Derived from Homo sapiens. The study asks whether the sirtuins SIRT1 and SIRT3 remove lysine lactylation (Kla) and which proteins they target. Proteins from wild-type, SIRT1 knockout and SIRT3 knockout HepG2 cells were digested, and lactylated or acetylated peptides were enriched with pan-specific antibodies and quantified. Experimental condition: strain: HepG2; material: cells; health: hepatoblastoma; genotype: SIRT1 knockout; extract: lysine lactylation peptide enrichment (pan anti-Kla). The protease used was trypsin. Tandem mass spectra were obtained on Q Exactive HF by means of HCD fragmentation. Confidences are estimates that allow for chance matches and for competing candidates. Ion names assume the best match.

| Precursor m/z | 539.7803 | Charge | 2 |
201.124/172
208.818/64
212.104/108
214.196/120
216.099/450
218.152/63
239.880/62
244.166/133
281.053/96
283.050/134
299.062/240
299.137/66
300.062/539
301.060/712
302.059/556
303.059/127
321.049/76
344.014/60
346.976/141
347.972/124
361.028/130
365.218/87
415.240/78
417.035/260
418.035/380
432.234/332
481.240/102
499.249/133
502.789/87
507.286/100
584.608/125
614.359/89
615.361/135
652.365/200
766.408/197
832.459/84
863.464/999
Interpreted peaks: 218.152 = y2; 365.218 = y3; 652.365 = y5; 766.408 = y6; 863.464 = y7; 432.234 = y7^2+; 216.099 = b2; 201.124 = y2-NH3; 299.137 = internal PNS; 499.249 = internal PNSK[Lactyl]
Candidates:
1. SQPNSK[Lactyl]FAK: 0.90
Calculated monoisotopic mass: 1077.5455 Da
Mass error: +0.5 ppm
Share of listed intensity explained: 36%
Bond coverage: 5 of 8
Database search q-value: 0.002
From protein: Protein Jade-3 (JADE3, Q92613)
Organism: Homo sapiens
Observed mass: 1077.546 Da